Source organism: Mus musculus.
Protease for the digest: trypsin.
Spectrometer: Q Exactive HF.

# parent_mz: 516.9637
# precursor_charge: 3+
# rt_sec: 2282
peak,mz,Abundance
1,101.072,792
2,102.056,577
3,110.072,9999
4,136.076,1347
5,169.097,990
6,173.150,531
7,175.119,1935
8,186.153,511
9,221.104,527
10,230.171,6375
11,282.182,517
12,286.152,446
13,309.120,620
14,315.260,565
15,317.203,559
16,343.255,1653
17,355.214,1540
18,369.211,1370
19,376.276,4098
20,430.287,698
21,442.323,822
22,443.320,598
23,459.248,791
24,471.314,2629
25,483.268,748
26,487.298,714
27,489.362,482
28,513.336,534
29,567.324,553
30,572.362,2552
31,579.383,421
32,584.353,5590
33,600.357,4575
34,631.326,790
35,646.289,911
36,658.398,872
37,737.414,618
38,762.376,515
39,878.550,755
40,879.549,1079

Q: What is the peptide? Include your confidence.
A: (+229.16)-LQEHLDPALQR
How sure: 99%
Runners-up: none

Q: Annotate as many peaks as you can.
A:
m/z 110.072: imm H
m/z 230.171: intact tag
m/z 584.353: y5
m/z 600.357: b3
m/z 471.314: b2
m/z 572.362: a3
m/z 175.119: y1
m/z 343.255: b1
m/z 369.211: b4++
m/z 169.097: internal-PA
m/z 101.072: imm Q
m/z 483.268: b6++
m/z 487.298: y4
m/z 737.414: b4
m/z 443.320: a2
m/z 102.056: imm E
m/z 315.260: a1
m/z 567.324: y5-NH3
m/z 282.182: internal-PAL
m/z 286.152: y2-NH3